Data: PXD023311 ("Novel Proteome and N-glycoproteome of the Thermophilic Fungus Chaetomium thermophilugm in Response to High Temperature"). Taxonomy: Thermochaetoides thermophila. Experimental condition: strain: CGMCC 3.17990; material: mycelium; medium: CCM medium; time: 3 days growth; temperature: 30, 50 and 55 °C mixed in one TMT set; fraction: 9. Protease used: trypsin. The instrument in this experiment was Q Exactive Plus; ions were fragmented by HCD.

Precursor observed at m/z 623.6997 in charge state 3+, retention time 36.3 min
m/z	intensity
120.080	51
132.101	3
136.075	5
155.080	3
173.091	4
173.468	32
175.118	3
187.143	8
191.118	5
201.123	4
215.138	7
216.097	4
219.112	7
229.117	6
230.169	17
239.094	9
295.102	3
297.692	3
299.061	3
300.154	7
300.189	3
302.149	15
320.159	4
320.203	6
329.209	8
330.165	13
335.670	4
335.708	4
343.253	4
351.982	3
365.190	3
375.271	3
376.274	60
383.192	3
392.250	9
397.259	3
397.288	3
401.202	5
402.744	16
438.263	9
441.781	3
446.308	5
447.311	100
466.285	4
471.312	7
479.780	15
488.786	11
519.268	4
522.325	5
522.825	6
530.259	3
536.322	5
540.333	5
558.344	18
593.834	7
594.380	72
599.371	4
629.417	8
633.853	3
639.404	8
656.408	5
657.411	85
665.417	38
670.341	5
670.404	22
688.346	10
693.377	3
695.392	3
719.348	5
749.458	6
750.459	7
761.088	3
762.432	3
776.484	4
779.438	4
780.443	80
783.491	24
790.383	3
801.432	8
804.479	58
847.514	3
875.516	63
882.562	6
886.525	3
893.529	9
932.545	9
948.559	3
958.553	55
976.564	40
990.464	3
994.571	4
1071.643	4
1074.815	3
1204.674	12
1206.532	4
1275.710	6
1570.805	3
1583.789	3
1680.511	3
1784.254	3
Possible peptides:
  [TMT6plex]-LQSVFATIDAFAK[TMT6plex] (0.99)
Modifications: a TMT 6/10/11-plex tag on the N-terminus and a TMT 6/10/11-plex tag on K13
Elemental formula: C82[13C]8H143N17[15N]2O23
Backbone bonds with an ion: 12 of 12
Protein: 1,3-beta-glucanosyltransferase (CTHT_0035460, G0S6S8)
Precursor neutral mass: 1868.077 Da
Interpreted peaks: 376.274 is y1, 447.311 is y2, 594.380 is y3, 297.692 is y3++, 665.417 is y4, 780.443 is y5, 893.529 is y6, 994.571 is y7, 343.253 is b1, 471.312 is b2, 558.344 is b3, 657.411 is b4, 804.479 is b5, 875.516 is b6, 976.564 is b7, 1204.674 is b9, 1275.710 is b10, 762.432 is y5-H2O, 438.263 is y6-H2O++, 488.786 is y7-H2O++, 540.333 is b3-H2O, 639.404 is b4-H2O, 958.553 is b7-H2O, 1071.643 is b8-H2O, 629.417 is a4, 776.484 is a5, 155.080 is internal-AT-H2O, 173.091 is internal-AT, 187.143 is internal-TI-CO, 191.118 is internal-FA-CO, 201.123 is internal-ID-CO, 215.138 is internal-TI, 216.097 is internal-QS, 219.112 is internal-FA, 229.117 is internal-ID, 300.154 is internal-IDA, 302.149 is internal-FAT-H2O, 320.159 is internal-FAT, 330.165 is internal-TID, 401.202 is internal-ATID, 120.080 is Imm-F, 230.169 is tag ion